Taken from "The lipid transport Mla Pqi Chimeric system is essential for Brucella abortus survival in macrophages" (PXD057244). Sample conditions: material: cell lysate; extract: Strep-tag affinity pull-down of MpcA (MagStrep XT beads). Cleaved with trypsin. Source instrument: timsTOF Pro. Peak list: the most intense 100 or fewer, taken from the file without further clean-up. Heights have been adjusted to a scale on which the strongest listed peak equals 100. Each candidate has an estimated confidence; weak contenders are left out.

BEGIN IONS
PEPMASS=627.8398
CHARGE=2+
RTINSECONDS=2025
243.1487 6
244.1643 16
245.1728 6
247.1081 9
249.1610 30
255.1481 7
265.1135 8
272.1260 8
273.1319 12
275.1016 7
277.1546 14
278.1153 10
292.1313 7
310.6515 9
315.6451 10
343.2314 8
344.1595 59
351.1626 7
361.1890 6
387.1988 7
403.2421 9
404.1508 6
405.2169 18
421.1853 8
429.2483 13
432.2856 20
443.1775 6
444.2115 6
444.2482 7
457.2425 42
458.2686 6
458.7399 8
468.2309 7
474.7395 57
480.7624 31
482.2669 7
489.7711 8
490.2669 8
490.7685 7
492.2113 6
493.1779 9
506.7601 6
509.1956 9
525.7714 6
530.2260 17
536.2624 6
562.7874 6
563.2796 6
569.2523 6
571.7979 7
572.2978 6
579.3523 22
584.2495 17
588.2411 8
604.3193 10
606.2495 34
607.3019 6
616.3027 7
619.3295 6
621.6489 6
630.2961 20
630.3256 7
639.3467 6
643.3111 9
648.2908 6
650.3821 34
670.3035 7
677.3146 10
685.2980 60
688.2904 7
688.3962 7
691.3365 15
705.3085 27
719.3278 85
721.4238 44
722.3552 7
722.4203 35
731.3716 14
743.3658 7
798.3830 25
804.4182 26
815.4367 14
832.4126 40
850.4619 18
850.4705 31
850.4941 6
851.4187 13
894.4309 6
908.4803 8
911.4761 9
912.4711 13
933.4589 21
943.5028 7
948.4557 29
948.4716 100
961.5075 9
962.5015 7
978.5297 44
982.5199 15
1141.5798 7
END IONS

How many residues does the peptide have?
11 amino acid residues.

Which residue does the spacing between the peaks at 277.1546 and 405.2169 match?
Gap: 128.0623 | Match: glutamine (Q) | Residue mass: 128.0586

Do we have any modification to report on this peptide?
No, none.

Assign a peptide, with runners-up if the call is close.
LYQEAAFLATK
Estimated confidence: 99%

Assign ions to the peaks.
a2 = 249.1610, int. EAA = 272.1260, b2 = 277.1546, b3-H2O = 387.1988, b3 = 405.2169, y4 = 432.2856, y9-H2O 2+ = 480.7624, y9 2+ = 489.7711, int. YQEA = 492.2113, y10-NH3 2+ = 562.7874, y5 = 579.3523, precursor-NH3 2+ = 619.3295, y6 = 650.3821, y7 = 721.4238, y7 isotope = 722.4203, y8 = 850.4705, y9-NH3 = 961.5075, y9 = 978.5297, y10 = 1141.5798

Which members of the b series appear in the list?
b2 and b3.

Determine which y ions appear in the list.
y4, y5, y6, y7, y8, y9 and y10.

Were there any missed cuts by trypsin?
None.